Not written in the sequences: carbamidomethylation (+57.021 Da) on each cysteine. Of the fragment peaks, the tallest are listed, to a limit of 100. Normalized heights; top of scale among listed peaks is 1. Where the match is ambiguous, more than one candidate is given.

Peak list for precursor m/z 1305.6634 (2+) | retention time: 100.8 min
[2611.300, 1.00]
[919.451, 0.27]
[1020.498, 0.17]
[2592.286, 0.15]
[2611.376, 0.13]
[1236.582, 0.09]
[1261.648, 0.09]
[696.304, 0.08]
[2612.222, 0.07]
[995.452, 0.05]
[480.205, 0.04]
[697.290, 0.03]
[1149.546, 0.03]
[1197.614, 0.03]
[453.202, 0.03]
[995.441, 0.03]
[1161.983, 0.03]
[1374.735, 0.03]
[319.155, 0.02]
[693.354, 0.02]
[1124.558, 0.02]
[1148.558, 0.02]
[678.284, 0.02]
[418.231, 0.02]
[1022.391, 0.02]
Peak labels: 319.155 is y3 | 418.231 is y4 | 693.354 is y6 | 919.451 is y8 | 1020.498 is y9 | 1148.558 is y10 | 1261.648 is y11 | 1374.735 is y12 | 696.304 is b6 | 995.452 is b9 | 1236.582 is b11 | 678.284 is b6-H2O
Peptide call: FAFSDQALDQLILQTPEFQVDGK
Reliability: 0.90
Modified residues: none
Elemental formula: C119H180N28O38
Mass error: +4.2 ppm
Intensity explained: 36%
Backbone bonds with an ion: 10 of 22
Order not fixed by the main ion series: F1-Q6, A7-D9, Q10-L11, P16-E17, F18-Q19, D21-K23

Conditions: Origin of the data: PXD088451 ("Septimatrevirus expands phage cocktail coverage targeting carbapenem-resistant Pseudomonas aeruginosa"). Septimatrevirus and Pbunavirus phages were isolated and characterized for host range against carbapenem-resistant Pseudomonas aeruginosa, cytotoxicity and cocktail stability. Proteomics was used to characterize a purified phage preparation (virion proteins); a single run is deposited. Digest: trypsin. Spectrometer: timsTOF HT.